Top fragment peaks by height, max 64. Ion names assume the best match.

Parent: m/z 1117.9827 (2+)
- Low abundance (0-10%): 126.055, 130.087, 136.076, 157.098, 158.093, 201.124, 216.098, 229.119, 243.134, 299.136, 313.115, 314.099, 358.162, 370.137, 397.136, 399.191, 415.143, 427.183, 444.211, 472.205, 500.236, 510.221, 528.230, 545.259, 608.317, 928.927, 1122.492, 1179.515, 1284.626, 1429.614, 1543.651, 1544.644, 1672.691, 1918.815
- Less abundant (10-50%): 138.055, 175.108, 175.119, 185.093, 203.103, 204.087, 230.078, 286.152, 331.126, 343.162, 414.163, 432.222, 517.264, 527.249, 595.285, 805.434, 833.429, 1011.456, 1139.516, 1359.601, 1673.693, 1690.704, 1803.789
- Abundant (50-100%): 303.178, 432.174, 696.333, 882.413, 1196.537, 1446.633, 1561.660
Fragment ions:
175.119: y1
303.178: y2
432.222: y3
595.285: y4
696.333: y5
882.413: y6
1011.456: y7
1139.516: y8
1196.537: y9
1359.601: y10
1446.633: y11
1561.660: y12
1690.704: y13
1803.789: y14
1918.815: y15
203.103: b2
432.174: b4
545.259: b5
158.093: y1-NH3
286.152: y2-NH3
1122.492: y8-NH3
1179.515: y9-NH3
1429.614: y11-NH3
1543.651: y12-H2O
1544.644: y12-NH3
1672.691: y13-H2O
185.093: b2-H2O
299.136: b3-H2O
414.163: b4-H2O
415.143: b4-NH3
527.249: b5-H2O
528.230: b5-NH3
175.108: a2
517.264: a5
201.124: internal DL-CO
216.098: internal TN
229.119: internal DL
230.078: internal ND
243.134: internal LE
313.115: internal TND-H2O
331.126: internal TND
343.162: internal NDL
358.162: internal DLE
444.211: internal TNDL
472.205: internal NDLE
136.076: immonium Y
1673.693: y13-H2O 13C
Suggested sequence: TTNDLEDSYGQEWTYEQR
Confidence: very high
Alternative assignments: none
Modifications: none
Error: +4.9 ppm
Matched intensity: 87%
Cleavages seen: 16 of 17
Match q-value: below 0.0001
Stretches of unproven order: none

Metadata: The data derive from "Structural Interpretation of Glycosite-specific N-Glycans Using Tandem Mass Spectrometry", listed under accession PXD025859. Proteins reduced (DTT), alkylated (iodoacetamide), trypsin digested twice, desalted on C18/HLB; intact glycopeptides enriched by Oasis MAX and/or ZIC-HILIC in different orders; some treated with exoglycosidases; LC-MS/MS on Orbitrap Fusion Lumos with stepped collision energy. Sample details: organism: Mus musculus; material: brain; treatment: untreated; extract: MAX glycopeptide enrichment. The proteins underwent trypsin digestion. Instrument: Orbitrap Fusion Lumos; fragmentation: HCD.